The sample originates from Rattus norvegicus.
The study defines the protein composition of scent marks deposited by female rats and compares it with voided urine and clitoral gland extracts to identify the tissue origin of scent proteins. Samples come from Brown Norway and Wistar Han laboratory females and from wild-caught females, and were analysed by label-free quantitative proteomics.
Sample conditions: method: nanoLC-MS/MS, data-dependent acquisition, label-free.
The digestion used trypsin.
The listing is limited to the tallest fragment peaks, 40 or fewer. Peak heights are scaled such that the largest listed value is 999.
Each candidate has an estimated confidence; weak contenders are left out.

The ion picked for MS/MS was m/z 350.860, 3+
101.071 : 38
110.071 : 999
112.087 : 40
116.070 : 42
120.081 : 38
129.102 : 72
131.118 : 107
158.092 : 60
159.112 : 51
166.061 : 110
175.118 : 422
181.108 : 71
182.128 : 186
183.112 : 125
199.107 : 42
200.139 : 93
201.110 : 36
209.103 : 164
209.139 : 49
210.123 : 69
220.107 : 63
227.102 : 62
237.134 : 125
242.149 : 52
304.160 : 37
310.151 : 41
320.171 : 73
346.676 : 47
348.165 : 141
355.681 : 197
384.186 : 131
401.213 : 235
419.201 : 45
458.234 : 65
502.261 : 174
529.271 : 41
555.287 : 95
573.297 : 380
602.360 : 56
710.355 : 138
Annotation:
imm(Q)	101.071
imm(H)	110.071
imm(R-NH3)	112.087
y1-NH3	158.092
y1	175.118
int. HA-CO	181.108
int. TP	199.107
y3^2	201.110
int. HA	209.103
int. VH-CO	209.139
int. PE	227.102
int. VH	237.134
b2	242.149
y2	304.160
int. HAT	310.151
y6-H2O^2	346.676
y6^2	355.681
y3-NH3	384.186
y3	401.213
y4	502.261
y5-H2O	555.287
y5	573.297
y6	710.355
Interpretation: LQVHATPER - high, 99%
Modified residues: none
Monoisotopic mass: 1049.5618 Da
Share of listed intensity explained: 72%
Bonds covered: 7 of 8
Protein: Inter alpha-trypsin inhibitor, heavy chain 4 (Itih4, F7EYF5)
Location: 801-809
Observed mass: 1049.558 Da
Order taken from the database: L1-Q2